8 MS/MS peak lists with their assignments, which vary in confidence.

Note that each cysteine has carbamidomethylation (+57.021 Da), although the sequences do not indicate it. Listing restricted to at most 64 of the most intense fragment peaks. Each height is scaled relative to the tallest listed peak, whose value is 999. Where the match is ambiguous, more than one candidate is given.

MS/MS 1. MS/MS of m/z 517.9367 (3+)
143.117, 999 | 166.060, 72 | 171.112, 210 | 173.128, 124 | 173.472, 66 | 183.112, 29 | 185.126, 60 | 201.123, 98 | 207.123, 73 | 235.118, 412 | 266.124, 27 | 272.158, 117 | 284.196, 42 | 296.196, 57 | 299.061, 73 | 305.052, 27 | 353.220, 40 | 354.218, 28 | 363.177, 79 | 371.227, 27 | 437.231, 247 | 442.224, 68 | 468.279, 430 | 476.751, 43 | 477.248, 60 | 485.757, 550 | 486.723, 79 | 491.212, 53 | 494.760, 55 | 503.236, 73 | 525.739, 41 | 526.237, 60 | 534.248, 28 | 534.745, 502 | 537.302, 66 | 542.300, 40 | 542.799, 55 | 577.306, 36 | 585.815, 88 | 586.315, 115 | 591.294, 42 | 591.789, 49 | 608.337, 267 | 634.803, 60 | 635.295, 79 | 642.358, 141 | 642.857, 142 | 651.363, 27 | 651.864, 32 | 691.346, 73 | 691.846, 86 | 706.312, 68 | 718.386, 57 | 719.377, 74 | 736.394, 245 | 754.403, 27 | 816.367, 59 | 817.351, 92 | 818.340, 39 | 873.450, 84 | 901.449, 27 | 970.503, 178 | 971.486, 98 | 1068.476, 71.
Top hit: GILSLPHQAS(ph)PVSR(+10)
Assignment confidence: near certain, 99%
Precursor error: +2.4 ppm | Cleavages seen: 9 of 13
Peaks accounted for:
mz,ion
185.13,y1+
272.16,y2+
468.28,y4+
706.31,y6+
1068.48,y9+
534.75,y9++
634.80,y11++
691.35,y12++
171.11,b2+
284.20,b3+
371.23,b4+
591.29,b11++
537.30,y5-H3PO4+
608.34,y6-H3PO4+
736.39,y7-H3PO4+
816.37,y7-H2O+
817.35,y7-NH3+
873.45,y8-H3PO4+
437.23,y8-H3PO4++
970.50,y9-H3PO4+
485.76,y9-H3PO4++
525.74,y9-H2O++
526.24,y9-NH3++
585.82,y11-H3PO4++
642.36,y12-H3PO4++
353.22,b4-H2O+
534.25,b10-NH3++
542.30,b11-H3PO4++
143.12,a2+
173.13,internal LS-CO
183.11,internal LS-H2O
201.12,internal LS
207.12,internal PH-CO
235.12,internal PH
266.12,internal HQ
363.18,internal PHQ
586.32,y11-H3PO4++ isotope
591.79,b11++ isotope
635.30,y11++ isotope
642.86,y12-H3PO4++ isotope
691.85,y12++ isotope

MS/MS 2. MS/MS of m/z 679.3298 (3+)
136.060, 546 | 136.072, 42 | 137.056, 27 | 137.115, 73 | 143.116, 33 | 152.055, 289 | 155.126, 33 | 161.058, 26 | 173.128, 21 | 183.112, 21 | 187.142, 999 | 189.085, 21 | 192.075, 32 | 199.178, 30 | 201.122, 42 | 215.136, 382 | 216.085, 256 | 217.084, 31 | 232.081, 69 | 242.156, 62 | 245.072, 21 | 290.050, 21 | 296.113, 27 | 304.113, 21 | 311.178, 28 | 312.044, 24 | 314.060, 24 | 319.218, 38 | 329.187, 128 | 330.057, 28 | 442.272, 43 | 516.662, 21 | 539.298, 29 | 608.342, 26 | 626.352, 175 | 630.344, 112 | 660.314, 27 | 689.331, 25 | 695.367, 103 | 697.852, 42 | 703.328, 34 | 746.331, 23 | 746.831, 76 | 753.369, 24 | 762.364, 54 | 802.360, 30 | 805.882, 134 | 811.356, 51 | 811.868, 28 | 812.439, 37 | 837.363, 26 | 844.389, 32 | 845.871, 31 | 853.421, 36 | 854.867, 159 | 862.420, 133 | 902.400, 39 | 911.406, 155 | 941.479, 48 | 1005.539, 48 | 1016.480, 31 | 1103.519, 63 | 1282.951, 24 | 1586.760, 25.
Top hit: TLLSESSSQSSK(+8)S(ph)PSLSSK(+8)
Assignment confidence: very likely, 90%
Alternatives: TLLSESSSQSS(ph)K(+8)SPSLSSK(+8) - long shot, 5%
Too few site-determining ions to place the modification firmly.
Precursor error: -0.9 ppm | Cleavages seen: 12 of 18
Peaks accounted for (first sequence):
mz,ion
155.13,y1+
242.16,y2+
329.19,y3+
442.27,y4+
626.35,y6+
1016.48,y9+
1103.52,y10+
703.33,y13++
746.83,y14++
811.36,y15++
854.87,y16++
911.41,y17++
215.14,b2+
137.12,y1-H2O+
311.18,y3-H2O+
608.34,y6-H2O+
695.37,y7-H3PO4+
1005.54,y10-H3PO4+
697.85,y14-H3PO4++
762.36,y15-H3PO4++
802.36,y15-H2O++
805.88,y16-H3PO4++
862.42,y17-H3PO4++
902.40,y17-H2O++
845.87,b16-NH3++
187.14,a2+
173.13,internal LS-CO
183.11,internal LS-H2O
201.12,internal LS
304.11,internal K(+8)S(ph)
811.87,y15++ isotope

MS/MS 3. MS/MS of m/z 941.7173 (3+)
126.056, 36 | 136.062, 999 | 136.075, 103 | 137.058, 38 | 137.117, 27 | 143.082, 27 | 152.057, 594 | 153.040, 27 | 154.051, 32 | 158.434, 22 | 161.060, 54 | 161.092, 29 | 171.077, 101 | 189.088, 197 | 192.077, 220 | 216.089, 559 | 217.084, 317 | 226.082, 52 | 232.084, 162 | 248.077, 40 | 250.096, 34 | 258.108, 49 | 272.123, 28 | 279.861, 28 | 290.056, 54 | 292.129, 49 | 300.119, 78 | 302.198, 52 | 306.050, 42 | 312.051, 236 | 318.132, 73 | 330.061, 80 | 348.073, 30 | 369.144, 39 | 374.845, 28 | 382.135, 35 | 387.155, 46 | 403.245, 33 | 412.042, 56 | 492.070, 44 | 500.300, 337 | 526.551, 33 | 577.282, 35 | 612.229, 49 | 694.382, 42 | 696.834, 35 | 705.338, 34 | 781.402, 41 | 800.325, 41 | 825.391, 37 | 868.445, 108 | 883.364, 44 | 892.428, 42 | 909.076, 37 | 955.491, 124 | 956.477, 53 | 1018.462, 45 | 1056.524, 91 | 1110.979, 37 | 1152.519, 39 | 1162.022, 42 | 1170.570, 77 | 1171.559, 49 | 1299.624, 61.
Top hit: SETSTS(ph)DNTETYQENTSSSGHPTFK(+8)
Assignment confidence: toss-up, 40%
Alternatives: SETS(ph)TSDNTETYQENTSSSGHPTFK(+8) - toss-up, 40%; SETST(ph)SDNTETYQENTSSSGHPTFK(+8) - long shot, 10%
Too few site-determining ions to place the modification firmly.
Peaks accounted for (first sequence):
mz,ion
302.20,y2+
403.25,y3+
500.30,y4+
694.38,y6+
781.40,y7+
868.45,y8+
955.49,y9+
1056.52,y10+
1170.57,y11+
1299.62,y12+
1018.46,y18++
217.08,b2+
318.13,b3+
137.12,y1-H2O+
577.28,y11-NH3++
705.34,y13-H2O++
300.12,b3-H2O+
387.16,b4-H2O+
189.09,a2+
909.08,parent-H3PO4+++
136.08,imm(Y)
1171.56,y11+ isotope

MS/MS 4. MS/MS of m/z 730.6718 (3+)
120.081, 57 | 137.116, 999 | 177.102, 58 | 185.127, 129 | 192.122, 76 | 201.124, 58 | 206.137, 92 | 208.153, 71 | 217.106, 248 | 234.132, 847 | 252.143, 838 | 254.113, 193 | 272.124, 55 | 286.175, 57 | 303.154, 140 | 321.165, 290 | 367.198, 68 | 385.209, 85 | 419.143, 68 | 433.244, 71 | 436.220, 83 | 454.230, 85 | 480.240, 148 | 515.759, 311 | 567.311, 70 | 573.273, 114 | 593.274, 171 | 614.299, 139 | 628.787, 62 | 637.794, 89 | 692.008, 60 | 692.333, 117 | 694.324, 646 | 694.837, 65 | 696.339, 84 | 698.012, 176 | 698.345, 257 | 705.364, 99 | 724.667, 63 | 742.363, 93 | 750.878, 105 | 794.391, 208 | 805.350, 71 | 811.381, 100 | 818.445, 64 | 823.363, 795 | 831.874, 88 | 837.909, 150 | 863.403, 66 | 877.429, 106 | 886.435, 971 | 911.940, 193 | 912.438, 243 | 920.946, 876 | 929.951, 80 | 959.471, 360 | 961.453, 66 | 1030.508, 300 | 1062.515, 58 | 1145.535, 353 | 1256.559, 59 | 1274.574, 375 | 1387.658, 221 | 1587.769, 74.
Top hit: DK(+8)S(ph)PSSLLEDAK(+8)ETCFTR(+10)
Assignment confidence: near certain, 99%
Precursor error: +0.6 ppm | Cleavages seen: 17 of 17
Peaks accounted for:
mz,ion
185.13,y1+
286.18,y2+
433.24,y3+
593.27,y4+
694.32,y5+
823.36,y6+
959.47,y7+
480.24,y7++
1030.51,y8+
515.76,y8++
1145.54,y9+
573.27,y9++
1274.57,y10+
637.79,y10++
1387.66,y11+
750.88,y12++
1587.77,y13+
794.39,y13++
837.91,y14++
886.44,y15++
692.33,y17+++
252.14,b2+
419.14,b3+
805.35,y6-H2O+
1256.56,y10-H2O+
628.79,y10-H2O++
742.36,y12-NH3++
877.43,y15-H2O++
920.95,y16-H3PO4++
234.13,b2-H2O+
321.17,b3-H3PO4+
705.36,b7-H3PO4+
818.45,b8-H3PO4+
1062.52,b10-H3PO4+
698.01,parent-H3PO4+++
724.67,parent-H2O+++
201.12,internal SL
208.15,internal AK(+8)
254.11,internal PSS-H2O
272.12,internal PSS
385.21,internal PSSL
120.08,imm(F)
698.35,parent-H3PO4+++ isotope

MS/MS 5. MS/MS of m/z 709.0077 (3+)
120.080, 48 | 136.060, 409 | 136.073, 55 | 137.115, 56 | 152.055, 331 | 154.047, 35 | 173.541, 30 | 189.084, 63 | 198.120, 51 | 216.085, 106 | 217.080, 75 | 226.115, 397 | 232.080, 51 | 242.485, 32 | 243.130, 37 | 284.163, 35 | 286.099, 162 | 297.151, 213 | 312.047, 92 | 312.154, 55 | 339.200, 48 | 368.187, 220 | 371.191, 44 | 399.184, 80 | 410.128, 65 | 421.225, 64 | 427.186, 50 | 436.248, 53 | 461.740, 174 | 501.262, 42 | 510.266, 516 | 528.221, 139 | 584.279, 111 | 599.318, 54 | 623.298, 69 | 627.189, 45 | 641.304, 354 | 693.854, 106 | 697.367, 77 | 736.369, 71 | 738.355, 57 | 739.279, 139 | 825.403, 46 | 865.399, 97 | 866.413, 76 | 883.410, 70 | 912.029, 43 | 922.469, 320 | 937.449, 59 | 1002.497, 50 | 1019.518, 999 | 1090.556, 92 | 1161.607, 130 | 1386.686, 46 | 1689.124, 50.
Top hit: SES(ph)LELPQAAPPQIYHEK(+8)
Assignment confidence: likely, 80%
Alternatives: S(ph)ESLELPQAAPPQIYHEK(+8) - long shot, 20%
Too few site-determining ions to place the modification firmly.
Peaks accounted for (first sequence):
mz,ion
284.16,y2+
421.23,y3+
584.28,y4+
697.37,y5+
825.40,y6+
922.47,y7+
461.74,y7++
1019.52,y8+
510.27,y8++
1090.56,y9+
1161.61,y10+
1386.69,y12+
693.85,y12++
217.08,b2+
739.28,b6+
137.12,y1-H2O+
1002.50,y8-NH3+
501.26,y8-H2O++
286.10,b3-H3PO4+
399.18,b4-H3PO4+
528.22,b5-H3PO4+
641.30,b6-H3PO4+
738.36,b7-H3PO4+
866.41,b8-H3PO4+
937.45,b9-H3PO4+
189.08,a2+
198.12,internal PQ-CO
226.12,internal PQ
243.13,internal LE
297.15,internal PQA
339.20,internal LPQ
368.19,internal PQAA
410.13,internal ES(ph)L
436.25,internal PPQI
736.37,internal PPQIYH
136.07,imm(Y)

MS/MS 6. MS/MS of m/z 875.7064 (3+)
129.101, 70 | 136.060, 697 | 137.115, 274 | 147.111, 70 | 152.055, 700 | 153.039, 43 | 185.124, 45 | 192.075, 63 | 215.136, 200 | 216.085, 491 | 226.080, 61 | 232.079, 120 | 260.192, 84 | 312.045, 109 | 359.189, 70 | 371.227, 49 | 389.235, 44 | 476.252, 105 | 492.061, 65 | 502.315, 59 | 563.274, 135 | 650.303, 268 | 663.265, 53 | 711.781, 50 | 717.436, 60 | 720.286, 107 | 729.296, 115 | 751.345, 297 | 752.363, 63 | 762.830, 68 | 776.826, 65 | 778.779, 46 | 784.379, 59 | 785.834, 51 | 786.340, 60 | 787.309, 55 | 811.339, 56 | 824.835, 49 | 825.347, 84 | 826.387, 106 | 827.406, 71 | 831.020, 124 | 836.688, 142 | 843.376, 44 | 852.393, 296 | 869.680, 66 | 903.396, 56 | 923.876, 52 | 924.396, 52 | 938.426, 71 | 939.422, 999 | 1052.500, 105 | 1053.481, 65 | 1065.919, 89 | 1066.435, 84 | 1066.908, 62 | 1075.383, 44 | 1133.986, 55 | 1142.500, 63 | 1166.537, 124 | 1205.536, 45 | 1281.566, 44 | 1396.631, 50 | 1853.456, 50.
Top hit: EIK(+8)DS(ph)TSQHDDDNISTTSGFSSR(+10)
Assignment confidence: toss-up, 50%
Alternatives: EIK(+8)DSTS(ph)QHDDDNISTTSGFSSR(+10) - long shot, 35%; EIK(+8)DST(ph)SQHDDDNISTTSGFSSR(+10) - long shot, 10%
Too few site-determining ions to place the modification firmly.
Peaks accounted for (first sequence):
mz,ion
185.12,y1+
359.19,y3+
563.27,y5+
650.30,y6+
751.35,y7+
852.39,y8+
939.42,y9+
1052.50,y10+
1166.54,y11+
1281.57,y12+
1396.63,y13+
824.84,y15++
1066.44,y19++
787.31,b13++
923.88,y17-NH3++
476.25,b4-H2O+
778.78,b13-NH3++
215.14,a2+
869.68,parent-H2O+++
825.35,y15++ isotope

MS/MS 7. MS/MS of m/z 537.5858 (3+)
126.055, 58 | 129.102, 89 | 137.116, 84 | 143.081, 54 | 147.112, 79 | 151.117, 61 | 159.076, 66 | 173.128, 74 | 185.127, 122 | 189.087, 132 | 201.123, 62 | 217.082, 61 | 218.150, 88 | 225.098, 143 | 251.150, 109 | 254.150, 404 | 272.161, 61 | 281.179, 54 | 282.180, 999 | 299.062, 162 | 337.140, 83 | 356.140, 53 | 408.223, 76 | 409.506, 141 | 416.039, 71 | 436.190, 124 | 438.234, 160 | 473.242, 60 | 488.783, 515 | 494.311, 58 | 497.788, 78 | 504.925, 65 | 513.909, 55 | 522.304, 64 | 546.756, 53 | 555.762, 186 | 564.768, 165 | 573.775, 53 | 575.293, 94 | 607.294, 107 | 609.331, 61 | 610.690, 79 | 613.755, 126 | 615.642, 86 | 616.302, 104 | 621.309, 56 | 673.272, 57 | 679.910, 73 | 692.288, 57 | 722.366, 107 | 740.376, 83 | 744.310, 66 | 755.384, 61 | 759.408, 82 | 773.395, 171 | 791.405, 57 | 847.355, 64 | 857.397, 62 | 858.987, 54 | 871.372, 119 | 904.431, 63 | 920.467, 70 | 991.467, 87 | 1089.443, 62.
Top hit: ASLLHSMPTHSS(ph)PR(+10)
Assignment confidence: very likely, 95%
Alternatives: ASLLHSMPTHS(ph)SPR(+10) - long shot, 5%
Too few site-determining ions to place the modification firmly.
Precursor error: +2.7 ppm | Cleavages seen: 10 of 13
Peaks accounted for (first sequence):
mz,ion
185.13,y1+
282.18,y2+
673.27,y5+
337.14,y5++
871.37,y7+
436.19,y7++
1089.44,y9+
613.76,y10++
513.91,y13+++
159.08,b2+
272.16,b3+
522.30,b5+
609.33,b6+
740.38,b7+
438.23,y4-H3PO4+
575.29,y5-H3PO4+
773.40,y7-H3PO4+
904.43,y8-H3PO4+
991.47,y9-H3PO4+
564.77,y10-H3PO4++
621.31,y11-H3PO4++
254.15,b3-H2O+
722.37,b7-H2O+
920.47,b9-H2O+
616.30,b12-H3PO4++
494.31,a5+
504.93,parent-H3PO4+++
173.13,internal SL-CO
201.12,internal SL
225.10,internal HS
251.15,internal LH
356.14,internal HSM

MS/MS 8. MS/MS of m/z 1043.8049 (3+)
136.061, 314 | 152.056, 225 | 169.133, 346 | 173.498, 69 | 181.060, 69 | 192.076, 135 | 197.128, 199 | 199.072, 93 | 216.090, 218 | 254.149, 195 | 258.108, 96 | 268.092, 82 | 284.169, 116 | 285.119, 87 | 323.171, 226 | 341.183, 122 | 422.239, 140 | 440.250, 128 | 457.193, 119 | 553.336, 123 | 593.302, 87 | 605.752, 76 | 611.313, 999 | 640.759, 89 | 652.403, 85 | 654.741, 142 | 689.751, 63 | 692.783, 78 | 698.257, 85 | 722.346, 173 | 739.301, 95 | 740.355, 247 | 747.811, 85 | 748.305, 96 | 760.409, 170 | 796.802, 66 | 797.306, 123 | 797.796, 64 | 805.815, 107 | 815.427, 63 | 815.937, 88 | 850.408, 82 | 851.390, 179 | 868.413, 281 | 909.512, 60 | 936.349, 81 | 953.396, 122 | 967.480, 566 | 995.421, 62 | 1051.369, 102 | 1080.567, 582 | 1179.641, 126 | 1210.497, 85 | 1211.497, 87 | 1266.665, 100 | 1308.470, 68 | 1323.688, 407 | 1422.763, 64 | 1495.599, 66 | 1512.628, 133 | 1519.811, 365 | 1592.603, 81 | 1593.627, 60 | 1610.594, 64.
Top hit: SQS(ph)SER(+10)GNDQESSQPVGSVIVQEPTEEK(+8)
Assignment confidence: toss-up, 60%
Alternatives: SQSS(ph)ER(+10)GNDQESSQPVGSVIVQEPTEEK(+8) - long shot, 35%
Too few site-determining ions to place the modification firmly.
Peaks accounted for (first sequence):
mz,ion
284.17,y2+
611.31,y5+
740.36,y6+
868.41,y7+
967.48,y8+
1080.57,y9+
1179.64,y10+
1266.67,y11+
1323.69,y12+
1422.76,y13+
1519.81,y14+
760.41,y14++
936.35,b8+
1051.37,b9+
1308.47,b11+
654.74,b11++
698.26,b12++
1610.59,b14+
593.30,y5-H2O+
722.35,y6-H2O+
850.41,y7-H2O+
851.39,y7-NH3+
815.43,y15-H2O++
199.07,b2-NH3+
285.12,b3-H3PO4+
953.40,b9-H3PO4+
1210.50,b11-H3PO4+
605.75,b11-H3PO4++
692.78,b13-H3PO4++
1512.63,b14-H3PO4+
796.80,b14-H2O++
169.13,internal PV-CO
197.13,internal PV
254.15,internal PVG
258.11,internal QE
341.18,internal PVGS
440.25,internal PVGSV
457.19,internal EPTE
553.34,internal PVGSVI
797.31,b14-H2O++ isotope
797.80,b14-H2O++ 2nd isotope
815.94,y15-H2O++ isotope
1211.50,b11-H3PO4+ isotope

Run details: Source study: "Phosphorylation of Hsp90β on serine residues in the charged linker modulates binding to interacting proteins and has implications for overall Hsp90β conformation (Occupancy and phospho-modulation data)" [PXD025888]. Taxon: Homo sapiens. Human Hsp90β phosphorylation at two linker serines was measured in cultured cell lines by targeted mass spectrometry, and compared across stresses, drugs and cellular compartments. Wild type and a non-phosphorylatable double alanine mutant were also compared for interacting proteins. Acquired on Orbitrap Fusion.